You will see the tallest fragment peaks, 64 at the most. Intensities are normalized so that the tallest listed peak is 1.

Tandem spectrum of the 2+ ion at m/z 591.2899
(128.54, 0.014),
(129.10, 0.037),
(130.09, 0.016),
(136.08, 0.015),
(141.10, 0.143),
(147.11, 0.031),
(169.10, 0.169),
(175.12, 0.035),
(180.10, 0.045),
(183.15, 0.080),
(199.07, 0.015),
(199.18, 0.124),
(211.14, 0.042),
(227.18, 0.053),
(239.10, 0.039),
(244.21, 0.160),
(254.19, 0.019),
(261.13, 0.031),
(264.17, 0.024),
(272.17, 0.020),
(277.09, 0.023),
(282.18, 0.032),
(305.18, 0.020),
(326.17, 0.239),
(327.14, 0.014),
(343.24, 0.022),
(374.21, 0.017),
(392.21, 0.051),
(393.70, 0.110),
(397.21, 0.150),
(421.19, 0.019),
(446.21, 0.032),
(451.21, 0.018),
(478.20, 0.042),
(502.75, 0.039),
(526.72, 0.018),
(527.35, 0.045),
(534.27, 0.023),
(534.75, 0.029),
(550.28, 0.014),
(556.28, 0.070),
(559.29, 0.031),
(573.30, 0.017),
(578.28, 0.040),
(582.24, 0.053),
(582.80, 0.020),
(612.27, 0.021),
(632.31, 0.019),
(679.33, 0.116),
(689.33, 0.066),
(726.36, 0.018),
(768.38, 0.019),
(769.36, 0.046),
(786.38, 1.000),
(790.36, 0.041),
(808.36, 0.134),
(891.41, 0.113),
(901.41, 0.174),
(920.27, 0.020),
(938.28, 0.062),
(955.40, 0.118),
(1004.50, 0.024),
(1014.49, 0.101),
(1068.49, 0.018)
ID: ILM[+15.9949]ETGESGTK - high
Modifications: oxidation on M3
Chemical formula: C48H84N12O20S
Calculated mass: 1180.5646 Da
Precursor mass error: +0.6 ppm
Matched intensity: 25%
Backbone bonds with an ion: 8 of 10
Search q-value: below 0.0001
From protein: non-specific serine/threonine protein kinase (EHI_151950, C4LSN4)
Precursor neutral mass: 1180.565 Da
Labelled peaks:
(128.54, 0.014) "?",
(129.10, 0.037) "y1-H2O",
(130.09, 0.016) "y1-NH3",
(136.08, 0.015) "?",
(141.10, 0.143) "?",
(147.11, 0.031) "y1",
(169.10, 0.169) "?",
(175.12, 0.035) "?",
(180.10, 0.045) "?",
(183.15, 0.080) "?",
(199.07, 0.015) "?",
(199.18, 0.124) "a2",
(211.14, 0.042) "?",
(227.18, 0.053) "b2",
(239.10, 0.039) "?",
(244.21, 0.160) "?",
(254.19, 0.019) "?",
(261.13, 0.031) "?",
(264.17, 0.024) "?",
(272.17, 0.020) "?",
(277.09, 0.023) "?",
(282.18, 0.032) "?",
(305.18, 0.020) "y3",
(326.17, 0.239) "?",
(327.14, 0.014) "?",
(343.24, 0.022) "?",
(374.21, 0.017) "b3",
(392.21, 0.051) "y4",
(393.70, 0.110) "?",
(397.21, 0.150) "?",
(421.19, 0.019) "?",
(446.21, 0.032) "y9-CH4SO++",
(451.21, 0.018) "?",
(478.20, 0.042) "y9++",
(502.75, 0.039) "y10-CH4SO++",
(526.72, 0.018) "?",
(527.35, 0.045) "?",
(534.27, 0.023) "?",
(534.75, 0.029) "y10++",
(550.28, 0.014) "?",
(556.28, 0.070) "?",
(559.29, 0.031) "prec-CH4SO++",
(573.30, 0.017) "?",
(578.28, 0.040) "y6",
(582.24, 0.053) "?",
(582.80, 0.020) "?",
(612.27, 0.021) "?",
(632.31, 0.019) "?",
(679.33, 0.116) "y7",
(689.33, 0.066) "?",
(726.36, 0.018) "?",
(768.38, 0.019) "?",
(769.36, 0.046) "?",
(786.38, 1.000) "?",
(790.36, 0.041) "b7",
(808.36, 0.134) "y8",
(891.41, 0.113) "y9-CH4SO",
(901.41, 0.174) "?",
(920.27, 0.020) "?",
(938.28, 0.062) "?",
(955.40, 0.118) "y9",
(1004.50, 0.024) "?",
(1014.49, 0.101) "?",
(1068.49, 0.018) "y10"

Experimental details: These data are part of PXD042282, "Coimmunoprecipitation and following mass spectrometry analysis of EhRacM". Biological source: Entamoeba histolytica HM-1:IMSS. The sample: strain: HM-1:IMSS; material: trophozoites; genotype: HA-EhRacM overexpression; treatment: DSP crosslinking; medium: BIS medium; extract: anti-HA co-immunoprecipitation eluate. Digested with trypsin. Acquisition instrument: Orbitrap Fusion Lumos.